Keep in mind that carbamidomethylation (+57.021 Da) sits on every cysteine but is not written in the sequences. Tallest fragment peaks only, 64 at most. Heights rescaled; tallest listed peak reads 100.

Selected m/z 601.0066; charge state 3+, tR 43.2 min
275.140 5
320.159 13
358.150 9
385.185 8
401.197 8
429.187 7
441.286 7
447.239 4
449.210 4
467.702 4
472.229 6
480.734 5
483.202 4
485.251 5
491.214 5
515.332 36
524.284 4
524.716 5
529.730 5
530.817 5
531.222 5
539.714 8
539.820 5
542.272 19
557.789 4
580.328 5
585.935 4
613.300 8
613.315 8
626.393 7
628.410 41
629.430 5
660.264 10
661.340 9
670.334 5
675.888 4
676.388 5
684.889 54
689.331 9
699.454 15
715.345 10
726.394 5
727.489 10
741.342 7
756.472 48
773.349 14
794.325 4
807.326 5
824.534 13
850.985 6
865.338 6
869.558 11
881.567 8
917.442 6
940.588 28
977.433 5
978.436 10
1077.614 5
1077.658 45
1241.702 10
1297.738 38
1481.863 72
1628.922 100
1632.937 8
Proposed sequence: TAFLAGYHALGALNIIR
Certainty: 99%
Calculated monoisotopic mass: 1800.0046 Da; Organism: Caulobacter vibrioides; Precursor neutral mass: 1799.998 Da; Residues the ladder does not order: T1-A2, G6-Y7, N14-R17
Peak annotations: y4 = 515.332; y5 = 628.410; y6 = 699.454; y7 = 756.472; y8 = 869.558; y9 = 940.588; y10 = 1077.658; y12 = 1297.738; y13++ = 684.889; y14 = 1481.863; y15 = 1628.922; b3 = 320.159; y10-NH3++ = 530.817; y13-NH3++ = 676.388; int(GYH) = 358.150; int(AGYH) = 429.187; int(YHAL) = 485.251
Likely interfering peptide: TYHEEIFGPVLQIVR (3+, m/z 600.99): b4 = 531.222; b5 = 660.264; b6 = 773.349; y7 = 824.534; b8 = 977.433

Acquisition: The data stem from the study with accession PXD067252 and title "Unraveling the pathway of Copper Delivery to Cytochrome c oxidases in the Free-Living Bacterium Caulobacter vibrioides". Sample source (organism): Caulobacter vibrioides NA1000. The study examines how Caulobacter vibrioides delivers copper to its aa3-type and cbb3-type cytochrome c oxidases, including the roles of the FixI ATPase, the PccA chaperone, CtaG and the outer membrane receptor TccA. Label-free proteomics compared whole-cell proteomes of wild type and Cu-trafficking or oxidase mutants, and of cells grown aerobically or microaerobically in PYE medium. Conditions of this sample: strain: NA1000; material: whole cells. Digestion protease: trypsin. Run on timsTOF Pro.